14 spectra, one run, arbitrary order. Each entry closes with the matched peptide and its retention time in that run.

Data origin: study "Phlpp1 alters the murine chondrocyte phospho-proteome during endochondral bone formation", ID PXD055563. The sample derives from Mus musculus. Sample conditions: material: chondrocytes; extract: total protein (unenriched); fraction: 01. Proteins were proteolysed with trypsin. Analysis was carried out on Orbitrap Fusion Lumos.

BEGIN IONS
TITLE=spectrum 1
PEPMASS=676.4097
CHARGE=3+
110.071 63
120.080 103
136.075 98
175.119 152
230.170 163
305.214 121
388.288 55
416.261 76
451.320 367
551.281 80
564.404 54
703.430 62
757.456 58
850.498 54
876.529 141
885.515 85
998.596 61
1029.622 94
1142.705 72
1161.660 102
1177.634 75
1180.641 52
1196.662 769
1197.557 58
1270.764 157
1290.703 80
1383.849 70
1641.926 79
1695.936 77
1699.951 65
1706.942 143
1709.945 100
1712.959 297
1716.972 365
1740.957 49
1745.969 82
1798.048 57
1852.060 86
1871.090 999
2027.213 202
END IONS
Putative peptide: (tmtpro)-K(tmtpro)EYIQLVEQLR
Est. probability: 99%
Annotation: 136.075: immonium Y; 175.119: y1+; 305.214: intact tag; 416.261: y3+; 757.456: y6+; 885.515: y7+; 998.596: y8+; 1029.622: b3+; 1142.705: b4+; 1161.660: y9+; 1270.764: b5+; 1290.703: y10+; 1383.849: b6+; 2027.213: precursor+
tR = 97.5 min

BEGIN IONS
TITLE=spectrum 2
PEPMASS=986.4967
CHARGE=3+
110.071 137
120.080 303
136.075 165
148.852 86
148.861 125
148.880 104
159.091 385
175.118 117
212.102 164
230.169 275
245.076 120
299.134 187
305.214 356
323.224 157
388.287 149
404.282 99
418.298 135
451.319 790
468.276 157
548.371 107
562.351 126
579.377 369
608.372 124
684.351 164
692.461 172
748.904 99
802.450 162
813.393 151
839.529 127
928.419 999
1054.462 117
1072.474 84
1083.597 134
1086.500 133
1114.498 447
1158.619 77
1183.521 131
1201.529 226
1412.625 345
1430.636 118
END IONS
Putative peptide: (tmtpro)-YTDEDWSQTLMTVDEFIQK(tmtpro)
Est. probability: 99%
Annotation: 120.080: immonium F; 136.075: immonium Y; 159.091: immonium W; 245.076: DE internal; 305.214: intact tag; 451.319: y1+; 468.276: b1+; 562.351: y2-NH3+; 579.377: y2+; 684.351: b3+; 692.461: y3+; 813.393: b4+; 839.529: y4+; 928.419: b5+; 1083.597: y6+; 1086.500: a6+; 1114.498: b6+; 1183.521: b7-H2O+; 1201.529: b7+; 1412.625: b9-H2O+; 1430.636: b9+
tR = 127.9 min

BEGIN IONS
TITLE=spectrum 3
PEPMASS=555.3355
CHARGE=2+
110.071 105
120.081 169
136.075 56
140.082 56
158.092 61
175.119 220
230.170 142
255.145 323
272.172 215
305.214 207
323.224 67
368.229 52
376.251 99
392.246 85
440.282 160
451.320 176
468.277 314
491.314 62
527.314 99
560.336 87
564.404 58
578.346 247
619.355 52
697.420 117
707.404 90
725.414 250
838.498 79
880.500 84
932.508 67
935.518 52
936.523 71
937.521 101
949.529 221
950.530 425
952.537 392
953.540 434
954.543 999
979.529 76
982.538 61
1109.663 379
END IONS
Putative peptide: (tmtpro)-SVSFLPR
Est. probability: 99%
Annotation: 120.081: immonium F; 158.092: y1-NH3+; 175.119: y1+; 255.145: y2-NH3+; 272.172: y2+; 305.214: intact tag; 368.229: y3-NH3+; 392.246: b1+; 491.314: b2+; 560.336: b3-H2O+; 578.346: b3+; 619.355: y5+; 697.420: a4+; 707.404: b4-H2O+; 725.414: b4+; 838.498: b5+; 1109.663: precursor+
tR = 76.7 min

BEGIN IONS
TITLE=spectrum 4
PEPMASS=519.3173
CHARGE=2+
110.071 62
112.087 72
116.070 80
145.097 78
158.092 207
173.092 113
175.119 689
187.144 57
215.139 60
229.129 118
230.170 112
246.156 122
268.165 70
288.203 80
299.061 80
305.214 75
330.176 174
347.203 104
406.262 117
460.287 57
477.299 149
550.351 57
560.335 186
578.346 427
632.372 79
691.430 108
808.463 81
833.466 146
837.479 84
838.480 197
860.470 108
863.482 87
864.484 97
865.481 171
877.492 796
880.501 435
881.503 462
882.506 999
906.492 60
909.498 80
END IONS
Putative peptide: (tmtpro)-TATITAR
Est. probability: 99%
Annotation: 112.087: immonium R-NH3; 158.092: y1-NH3+; 175.119: y1+; 229.129: y2-NH3+; 246.156: y2+; 305.214: intact tag; 330.176: y3-NH3+; 347.203: y3+; 406.262: b1+; 460.287: y4+; 477.299: b2+; 550.351: a3+; 560.335: b3-H2O+; 578.346: b3+; 632.372: y6+; 691.430: b4+
tR = 36.3 min

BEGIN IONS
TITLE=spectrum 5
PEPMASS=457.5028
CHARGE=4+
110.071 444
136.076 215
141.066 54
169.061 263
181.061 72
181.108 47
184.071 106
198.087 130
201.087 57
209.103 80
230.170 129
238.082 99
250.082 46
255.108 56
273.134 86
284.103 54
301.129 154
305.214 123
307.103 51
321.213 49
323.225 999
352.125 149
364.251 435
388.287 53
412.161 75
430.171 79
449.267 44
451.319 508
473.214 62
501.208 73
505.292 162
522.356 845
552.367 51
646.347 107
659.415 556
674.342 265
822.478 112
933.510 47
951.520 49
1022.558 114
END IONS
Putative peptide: (tmtpro)-EGGGSLAEYHAK(tmtpro)
Est. probability: 99%
Annotation: 110.071: immonium H; 136.076: immonium Y; 181.108: HA-CO internal; 201.087: AE internal; 209.103: HA internal; 273.134: YH-CO internal; 301.129: YH internal; 305.214: intact tag; 412.161: EYH-H2O internal; 430.171: EYH internal; 451.319: y1+; 501.208: AEYH internal; 522.356: y2+; 659.415: y3+; 674.342: b5-H2O+; 822.478: y4+; 933.510: y5-H2O+; 951.520: y5+; 1022.558: y6+
tR = 40.3 min

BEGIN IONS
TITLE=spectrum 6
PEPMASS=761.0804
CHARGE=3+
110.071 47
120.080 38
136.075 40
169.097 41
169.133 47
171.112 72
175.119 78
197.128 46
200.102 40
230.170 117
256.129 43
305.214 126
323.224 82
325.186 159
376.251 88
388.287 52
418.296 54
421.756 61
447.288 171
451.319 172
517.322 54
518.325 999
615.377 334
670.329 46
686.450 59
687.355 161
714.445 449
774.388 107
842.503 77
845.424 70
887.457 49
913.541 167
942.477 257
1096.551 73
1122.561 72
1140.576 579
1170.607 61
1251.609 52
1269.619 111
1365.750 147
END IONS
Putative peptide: (tmtpro)-AAAPVQAVEPTPASPWTQR
Est. probability: 99%
Annotation: 169.097: AP internal; 169.133: PV-CO internal; 171.112: AV internal; 175.119: y1+; 197.128: PV internal; 200.102: QA internal; 256.129: PAS internal; 305.214: intact tag; 325.186: PVQ internal; 376.251: b1+; 447.288: b2+; 518.325: b3+; 615.377: b4+; 670.329: y5-NH3+; 686.450: a5+; 687.355: y5+; 714.445: b5+; 774.388: y6+; 842.503: b6+; 845.424: y7+; 913.541: b7+; 942.477: y8+; 1122.561: y10-H2O+; 1140.576: y10+; 1251.609: y11-H2O+; 1269.619: y11+
tR = 79.0 min

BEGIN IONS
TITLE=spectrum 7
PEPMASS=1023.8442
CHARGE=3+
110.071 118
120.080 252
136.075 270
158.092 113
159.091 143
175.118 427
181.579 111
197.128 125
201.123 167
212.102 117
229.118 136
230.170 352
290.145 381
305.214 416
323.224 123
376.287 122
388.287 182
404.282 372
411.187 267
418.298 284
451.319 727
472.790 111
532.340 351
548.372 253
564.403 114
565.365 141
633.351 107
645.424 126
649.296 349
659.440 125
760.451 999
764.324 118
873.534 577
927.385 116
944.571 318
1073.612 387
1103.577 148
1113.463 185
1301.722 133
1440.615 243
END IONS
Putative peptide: (tmtpro)-VQLDLAEIDLSQGAAQWYDLMDDR
Est. probability: 99%
Annotation: 136.075: immonium Y; 158.092: y1-NH3+; 159.091: immonium W; 175.118: y1+; 201.123: LS internal; 229.118: LD internal; 290.145: y2+; 305.214: intact tag; 376.287: a1+; 404.282: b1+; 532.340: b2+; 645.424: b3+; 649.296: y5+; 760.451: b4+; 764.324: y6+; 873.534: b5+; 927.385: y7+; 944.571: b6+; 1073.612: b7+; 1113.463: y8+; 1301.722: b9+; 1440.615: y12+
tR = 128.8 min

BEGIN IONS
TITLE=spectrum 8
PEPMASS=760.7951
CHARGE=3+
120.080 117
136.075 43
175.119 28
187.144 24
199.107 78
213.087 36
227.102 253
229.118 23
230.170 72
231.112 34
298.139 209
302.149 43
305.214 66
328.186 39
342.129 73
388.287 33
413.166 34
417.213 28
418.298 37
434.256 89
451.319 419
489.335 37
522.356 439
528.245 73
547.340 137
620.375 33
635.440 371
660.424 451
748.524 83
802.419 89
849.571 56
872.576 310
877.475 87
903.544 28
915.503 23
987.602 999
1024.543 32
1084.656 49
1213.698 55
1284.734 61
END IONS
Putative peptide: (tmtpro)-ELLVLDPEAFTILAK(tmtpro)
Est. probability: 99%
Annotation: 120.080: immonium F; 199.107: PE-CO internal; 213.087: DP internal; 227.102: PE internal; 229.118: LD internal; 298.139: PEA internal; 305.214: intact tag; 328.186: VLD internal; 342.129: DPE internal; 413.166: DPEA internal; 434.256: b1+; 451.319: y1+; 522.356: y2+; 547.340: b2+; 635.440: y3+; 660.424: b3+; 748.524: y4+; 849.571: y5+; 872.576: b5+; 987.602: b6+; 1084.656: b7+; 1213.698: b8+; 1284.734: b9+
tR = 129.6 min

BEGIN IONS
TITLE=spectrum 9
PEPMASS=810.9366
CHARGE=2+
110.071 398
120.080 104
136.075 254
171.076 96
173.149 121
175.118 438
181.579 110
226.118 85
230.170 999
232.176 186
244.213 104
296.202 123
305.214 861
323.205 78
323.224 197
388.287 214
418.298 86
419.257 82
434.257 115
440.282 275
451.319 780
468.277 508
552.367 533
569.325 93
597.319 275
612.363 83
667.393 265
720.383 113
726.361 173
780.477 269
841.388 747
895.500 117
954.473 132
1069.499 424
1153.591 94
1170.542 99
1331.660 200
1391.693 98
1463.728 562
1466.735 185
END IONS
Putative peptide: (tmtpro)-YEEDLDTK(tmtpro)
Est. probability: 99%
Annotation: 136.075: immonium Y; 305.214: intact tag; 440.282: a1+; 451.319: y1+; 468.277: b1+; 552.367: y2+; 569.325: a2+; 597.319: b2+; 667.393: y3+; 726.361: b3+; 780.477: y4+; 841.388: b4+; 895.500: y5+; 954.473: b5+; 1069.499: b6+; 1153.591: y7+; 1170.542: b7+
tR = 62.6 min

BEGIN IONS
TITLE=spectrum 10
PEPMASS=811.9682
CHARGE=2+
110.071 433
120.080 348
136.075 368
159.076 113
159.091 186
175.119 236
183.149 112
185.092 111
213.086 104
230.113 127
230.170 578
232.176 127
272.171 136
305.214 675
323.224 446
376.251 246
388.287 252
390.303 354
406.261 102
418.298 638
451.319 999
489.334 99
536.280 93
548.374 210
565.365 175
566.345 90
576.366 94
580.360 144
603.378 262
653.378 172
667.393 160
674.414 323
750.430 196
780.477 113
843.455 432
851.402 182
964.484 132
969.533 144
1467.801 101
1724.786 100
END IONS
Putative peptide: (tmtpro)-LFYDISEK(tmtpro)
Est. probability: 99%
Annotation: 120.080: immonium F; 136.075: immonium Y; 305.214: intact tag; 390.303: a1+; 418.298: b1+; 451.319: y1+; 565.365: b2+; 580.360: y2+; 667.393: y3+; 780.477: y4+; 843.455: b4+
tR = 99.4 min

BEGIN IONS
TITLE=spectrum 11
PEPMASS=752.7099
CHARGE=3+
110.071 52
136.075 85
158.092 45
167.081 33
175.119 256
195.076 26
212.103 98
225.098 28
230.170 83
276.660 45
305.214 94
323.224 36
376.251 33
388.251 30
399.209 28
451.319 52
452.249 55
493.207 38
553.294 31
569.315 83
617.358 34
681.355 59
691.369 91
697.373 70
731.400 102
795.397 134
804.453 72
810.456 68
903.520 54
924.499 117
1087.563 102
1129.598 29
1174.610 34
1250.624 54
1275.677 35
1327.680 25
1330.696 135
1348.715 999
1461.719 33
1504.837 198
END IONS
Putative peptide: (tmtpro)-M(ox)TQNPNYYNLQGISHR
Est. probability: 99%
Annotation: 110.071: immonium H; 136.075: immonium Y; 158.092: y1-NH3+; 175.119: y1+; 305.214: intact tag; 399.209: y3+; 452.249: b1+; 553.294: b2+; 569.315: y5+; 617.358: b3-CH4SO+; 681.355: b3+; 697.373: y6+; 731.400: b4-CH4SO+; 795.397: b4+; 810.456: y7+; 924.499: y8+; 1087.563: y9+; 1250.624: y10+; 1461.719: y12+
Likely interfering peptide: (tmtpro)-ANSNLVLQADR/2 at m/z 752.92, with 691.369: b4+; 804.453: b5+; 903.520: b6+; 1129.598: y10+
tR = 60.7 min

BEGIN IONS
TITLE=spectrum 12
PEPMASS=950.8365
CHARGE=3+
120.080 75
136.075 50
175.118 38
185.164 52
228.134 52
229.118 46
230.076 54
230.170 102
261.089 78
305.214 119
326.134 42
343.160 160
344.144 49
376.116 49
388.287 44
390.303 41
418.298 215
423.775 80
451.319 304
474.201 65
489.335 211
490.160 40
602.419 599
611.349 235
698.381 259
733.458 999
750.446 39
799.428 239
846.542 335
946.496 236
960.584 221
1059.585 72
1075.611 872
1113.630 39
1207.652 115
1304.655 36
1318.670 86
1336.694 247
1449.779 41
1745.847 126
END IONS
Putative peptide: (tmtpro)-LALMLNDMELVEDIFTSC(cam)K(tmtpro)
Est. probability: 99%
Annotation: 120.080: immonium F; 228.134: LN internal; 229.118: VE internal; 230.076: ND internal; 261.089: ME internal; 305.214: intact tag; 326.134: VED-H2O internal; 343.160: LND internal; 344.144: VED internal; 376.116: DME internal; 390.303: a1+; 418.298: b1+; 451.319: y1+; 474.201: MLND internal; 489.335: b2+; 490.160: NDME internal; 602.419: b3+; 611.349: y2+; 698.381: y3+; 733.458: b4+; 799.428: y4+; 846.542: b5+; 946.496: y5+; 960.584: b6+; 1059.585: y6+; 1075.611: b7+; 1318.670: b9-NH3+
tR = 133.8 min

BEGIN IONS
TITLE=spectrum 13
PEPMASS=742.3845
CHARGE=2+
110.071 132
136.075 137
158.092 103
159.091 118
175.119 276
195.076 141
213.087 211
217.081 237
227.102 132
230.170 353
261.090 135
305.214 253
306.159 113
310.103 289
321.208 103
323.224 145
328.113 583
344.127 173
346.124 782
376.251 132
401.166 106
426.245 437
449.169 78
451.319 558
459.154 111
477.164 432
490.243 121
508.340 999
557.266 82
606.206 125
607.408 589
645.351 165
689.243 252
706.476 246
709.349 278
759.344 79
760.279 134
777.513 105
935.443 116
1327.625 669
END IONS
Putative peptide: (ac)-STDMETAVVGK(tmtpro)
Est. probability: 99%
Annotation: 213.087: b2-H2O+; 217.081: TD internal; 261.090: ME internal; 305.214: intact tag; 328.113: b3-H2O+; 346.124: b3+; 449.169: a4+; 451.319: y1+; 459.154: b4-H2O+; 477.164: b4+; 508.340: y2+; 606.206: b5+; 607.408: y3+; 689.243: b6-H2O+; 706.476: y4+; 760.279: b7-H2O+; 777.513: y5+
tR = 74.4 min

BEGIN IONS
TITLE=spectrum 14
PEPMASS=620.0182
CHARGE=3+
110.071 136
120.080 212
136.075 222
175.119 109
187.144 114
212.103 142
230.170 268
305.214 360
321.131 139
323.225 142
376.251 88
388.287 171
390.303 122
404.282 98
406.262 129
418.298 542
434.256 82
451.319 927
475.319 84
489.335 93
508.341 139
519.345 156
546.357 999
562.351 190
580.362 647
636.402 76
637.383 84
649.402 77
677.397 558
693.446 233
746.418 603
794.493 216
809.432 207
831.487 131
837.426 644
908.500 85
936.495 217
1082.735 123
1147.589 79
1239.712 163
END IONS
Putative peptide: (tmtpro)-LQMC(cam)VQTLEK(tmtpro)
Est. probability: 99%
Annotation: 305.214: intact tag; 390.303: a1+; 418.298: b1+; 451.319: y1+; 546.357: b2+; 562.351: y2-H2O+; 580.362: y2+; 649.402: a3+; 677.397: b3+; 693.446: y3+; 794.493: y4+; 809.432: a4+; 837.426: b4+; 908.500: a5+; 936.495: b5+; 1147.589: b7-H2O+
tR = 88.5 min